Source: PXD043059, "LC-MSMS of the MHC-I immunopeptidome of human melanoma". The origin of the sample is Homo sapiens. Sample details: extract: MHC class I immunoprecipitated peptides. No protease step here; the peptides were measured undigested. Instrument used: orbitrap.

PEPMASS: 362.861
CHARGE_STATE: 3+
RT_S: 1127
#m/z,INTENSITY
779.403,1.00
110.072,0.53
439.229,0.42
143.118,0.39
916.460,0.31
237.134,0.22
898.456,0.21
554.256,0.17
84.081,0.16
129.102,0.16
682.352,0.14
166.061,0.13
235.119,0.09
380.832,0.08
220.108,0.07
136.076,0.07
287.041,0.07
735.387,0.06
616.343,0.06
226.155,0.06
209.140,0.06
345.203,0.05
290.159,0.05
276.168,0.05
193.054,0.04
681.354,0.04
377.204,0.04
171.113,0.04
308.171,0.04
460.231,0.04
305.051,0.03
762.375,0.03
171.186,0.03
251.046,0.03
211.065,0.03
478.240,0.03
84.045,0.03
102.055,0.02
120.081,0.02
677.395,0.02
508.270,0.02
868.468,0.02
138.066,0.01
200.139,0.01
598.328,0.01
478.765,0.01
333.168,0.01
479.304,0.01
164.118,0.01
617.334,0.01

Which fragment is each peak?
439.229 y3; 554.256 y4; 682.352 y5; 779.403 y6; 916.460 y7; 508.270 y8^2+; 171.113 b2; 308.171 b3; 333.168 y5-NH3^2+; 762.375 y6-NH3; 898.456 y7-H2O; 290.159 b3-H2O; 143.118 a2; 209.140 internal VH-CO; 226.155 internal PK; 235.119 internal HP; 237.134 internal VH; 478.240 internal HPKD; 598.328 internal PKDTR; 84.081 K-NH3 immonium; 110.072 H immonium; 136.076 Y immonium

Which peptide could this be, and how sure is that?
1. AVHPKDTRY, 0.99

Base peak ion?
For m/z 779.403, the assignment is y6: the last 6 residues (PKDTRY), charge 1+.

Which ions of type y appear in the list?
y3, y4, y5, y6, y7 and y8.